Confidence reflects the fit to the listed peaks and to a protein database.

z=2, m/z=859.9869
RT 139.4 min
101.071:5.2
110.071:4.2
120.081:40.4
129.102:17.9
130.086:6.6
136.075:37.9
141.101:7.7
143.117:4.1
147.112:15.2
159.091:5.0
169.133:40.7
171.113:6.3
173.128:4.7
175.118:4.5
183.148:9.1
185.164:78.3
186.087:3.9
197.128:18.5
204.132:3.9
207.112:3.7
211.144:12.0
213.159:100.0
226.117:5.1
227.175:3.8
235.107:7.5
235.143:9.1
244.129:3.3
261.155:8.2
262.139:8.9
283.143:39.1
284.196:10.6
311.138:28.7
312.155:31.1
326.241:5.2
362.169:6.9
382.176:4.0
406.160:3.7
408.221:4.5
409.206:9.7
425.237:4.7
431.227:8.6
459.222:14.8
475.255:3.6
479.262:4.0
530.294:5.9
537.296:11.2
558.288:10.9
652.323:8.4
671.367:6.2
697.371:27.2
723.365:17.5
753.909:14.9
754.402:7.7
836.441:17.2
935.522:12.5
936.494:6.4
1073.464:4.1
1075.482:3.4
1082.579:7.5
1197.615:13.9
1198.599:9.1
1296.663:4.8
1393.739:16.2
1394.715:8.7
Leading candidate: IVLPVDFVIADKFDK
Match confidence: confident
Modified residues: none; Cleavages seen: 13 of 14; Protein match: Phosphoglycerate kinase (DASC09_031200, A0AAV5QN90); Order not fixed by the main ion series: I1-V2
Fragment assignments: 120.081 = immonium F | 129.102 = y1-H2O | 130.086 = y1-NH3 | 147.112 = y1 | 169.133 = int. PV-CO | 183.148 = int. LP-CO | 185.164 = a2 | 197.128 = int. PV | 211.144 = int. LP | 213.159 = b2 | 244.129 = y2-H2O | 262.139 = y2 | 284.196 = int. VIA | 312.155 = int. PVD | 326.241 = b3 | 362.169 = int. VDF | 409.206 = y3 | 425.237 = int. LPVD | 459.222 = int. PVDF | 475.255 = int. DFVI | 537.296 = y4 | 558.288 = int. PVDFV | 652.323 = y5 | 697.371 = y12++ | 723.365 = y6 | 753.909 = y13++ | 836.441 = y7 | 935.522 = y8 | 1082.579 = y9 | 1197.615 = y10 | 1296.663 = y11 | 1393.739 = y12

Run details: Protease for the digest: trypsin. Instrument and fragmentation method: Q Exactive, HCD.